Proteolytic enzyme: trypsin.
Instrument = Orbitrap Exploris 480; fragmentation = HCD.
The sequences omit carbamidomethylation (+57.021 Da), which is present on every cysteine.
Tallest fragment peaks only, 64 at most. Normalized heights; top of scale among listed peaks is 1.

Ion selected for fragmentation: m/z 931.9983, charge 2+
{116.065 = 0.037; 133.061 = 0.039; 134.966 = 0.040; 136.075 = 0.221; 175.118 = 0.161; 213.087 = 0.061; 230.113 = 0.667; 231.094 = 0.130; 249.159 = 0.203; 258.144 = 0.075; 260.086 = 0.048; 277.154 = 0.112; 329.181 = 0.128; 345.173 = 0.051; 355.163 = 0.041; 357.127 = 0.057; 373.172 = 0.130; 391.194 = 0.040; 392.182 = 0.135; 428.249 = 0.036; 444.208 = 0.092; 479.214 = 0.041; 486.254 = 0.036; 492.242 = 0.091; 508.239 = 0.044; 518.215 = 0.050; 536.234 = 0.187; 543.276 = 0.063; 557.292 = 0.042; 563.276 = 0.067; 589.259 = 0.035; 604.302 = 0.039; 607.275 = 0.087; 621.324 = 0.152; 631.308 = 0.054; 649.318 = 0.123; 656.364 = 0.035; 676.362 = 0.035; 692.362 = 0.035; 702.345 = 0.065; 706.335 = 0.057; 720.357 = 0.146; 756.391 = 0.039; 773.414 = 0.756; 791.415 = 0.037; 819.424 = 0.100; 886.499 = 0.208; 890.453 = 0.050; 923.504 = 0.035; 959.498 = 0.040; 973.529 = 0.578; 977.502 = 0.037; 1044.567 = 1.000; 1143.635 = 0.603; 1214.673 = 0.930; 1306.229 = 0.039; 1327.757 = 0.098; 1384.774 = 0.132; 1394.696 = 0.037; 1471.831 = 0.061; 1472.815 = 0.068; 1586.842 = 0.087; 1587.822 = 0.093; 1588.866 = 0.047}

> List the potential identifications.
YLDSGIAVASLPLATTDR (confidence 99%)

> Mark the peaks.
ion	m/z
y1 +R	175.118
y3 +TD	391.194
y4 +T	492.242
y5 +A	563.276
y6 +L	676.362
y7 +P	773.414
y8 +L	886.499
y9 +S	973.529
y10 +A	1044.567
y11 +V	1143.635
y12 +A	1214.673
y13 +I	1327.757
y14 +G	1384.774
y16 +DS	1586.842
b2 +YL	277.154
b3 +D	392.182
b4 +S	479.214
b5 +G	536.234
b6 +I	649.318
b7 +A	720.357
b8 +V	819.424
b9 +A	890.453
b10 +S	977.502
y7-NH3	756.391
b6-H2O	631.308
b7-H2O	702.345
a2	249.159
a5	508.239
a6	621.324
a7	692.362
int(SGI)	258.144
int(DSG)	260.086
int(SGIA)	329.181
int(LDSG)	373.172
immonium Y	136.075

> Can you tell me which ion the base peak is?
Peak at m/z 1044.567, assigned y10: the last 10 residues (ASLPLATTDR), charge 1+.